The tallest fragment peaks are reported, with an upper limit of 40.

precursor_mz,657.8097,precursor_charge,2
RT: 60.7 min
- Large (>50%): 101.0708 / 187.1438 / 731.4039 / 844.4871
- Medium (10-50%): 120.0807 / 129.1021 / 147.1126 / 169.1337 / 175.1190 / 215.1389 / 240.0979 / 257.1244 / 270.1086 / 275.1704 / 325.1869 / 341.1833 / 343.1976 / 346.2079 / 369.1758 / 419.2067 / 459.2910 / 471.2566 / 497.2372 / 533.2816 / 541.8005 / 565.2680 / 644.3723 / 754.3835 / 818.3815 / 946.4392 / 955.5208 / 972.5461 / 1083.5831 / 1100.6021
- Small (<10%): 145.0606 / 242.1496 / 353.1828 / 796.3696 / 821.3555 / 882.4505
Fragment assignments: 175.1190 [y1], 419.2067 [y3], 818.3815 [y7], 946.4392 [y8], 270.1086 [b3], 369.1758 [b4], 497.2372 [b5], 754.3835 [y7-64], 145.0606 [a2], 341.1833 [a4], 101.0708 [Imm-Q]
Ranked matches:
* DGPVQGNLDPM[Oxidation]R, probable
Modifications: oxidation on M11
Formula: C53H87N17O20S
Calculated monoisotopic mass: 1313.6034 Da
Precursor mass error: +1.1 ppm
Bonds covered: 5 of 11
Likely also present: TLQQLSGQIAQK/2 at m/z 657.87, with 147.1126 [y1], 215.1389 [b2], 275.1704 [y2], 343.1976 [b3], 346.2079 [y3], 459.2910 [y4], 471.2566 [b4], 644.3723 [y6], 731.4039 [y7], 844.4871 [y8], 972.5461 [y9], 1100.6021 [y10]

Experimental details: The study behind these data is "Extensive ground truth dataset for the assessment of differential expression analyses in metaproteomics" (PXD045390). Peptides were generated by digestion with trypsin. Precursors were fragmented using HCD; instrument: Orbitrap Exploris 480.